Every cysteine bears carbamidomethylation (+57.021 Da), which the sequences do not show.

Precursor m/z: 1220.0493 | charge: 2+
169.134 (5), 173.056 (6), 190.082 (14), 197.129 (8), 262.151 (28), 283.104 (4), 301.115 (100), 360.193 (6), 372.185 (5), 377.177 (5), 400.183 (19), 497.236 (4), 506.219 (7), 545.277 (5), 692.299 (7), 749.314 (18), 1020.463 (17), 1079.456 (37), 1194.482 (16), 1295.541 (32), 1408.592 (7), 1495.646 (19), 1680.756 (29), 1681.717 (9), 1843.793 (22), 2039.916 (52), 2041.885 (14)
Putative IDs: {"DGQVPVYGQSITDGCLGWEDSR": 0.99}
Modifications: only the fixed ones | Explained intensity: 84% | Backbone bonds with an ion: 14 of 21 | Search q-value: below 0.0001 | Neutral mass: 2438.084 Da | Order not fixed by the main ion series: D1-G2, Y7-Q9, S10-I11, G14-L16, S21-R22
Peaks accounted for: 301.115 is b3; 2039.916 is y18; 1079.456 is y9; 1295.541 is y11; 262.151 is y2; 1843.793 is y16; 1495.646 is y13; 400.183 is b4; 749.314 is y6; 1020.463 is y18²⁺; 1194.482 is y10; 197.129 is internal VP; 506.219 is y4; 692.299 is y5; 173.056 is b2; 360.193 is internal PVY; 169.134 is internal VP-CO; 377.177 is y3; 372.185 is a4; 283.104 is b3-H2O; 497.236 is b5

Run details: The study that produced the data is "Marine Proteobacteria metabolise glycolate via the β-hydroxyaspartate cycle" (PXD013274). Source species: Paracoccus denitrificans PD1222. Sample conditions: strain: PD1222; material: cells; time: mid-exponential phase; extract: SDS lysate, tryptic peptides (SP3). Protease for the digest: trypsin. MS/MS acquired on Q Exactive.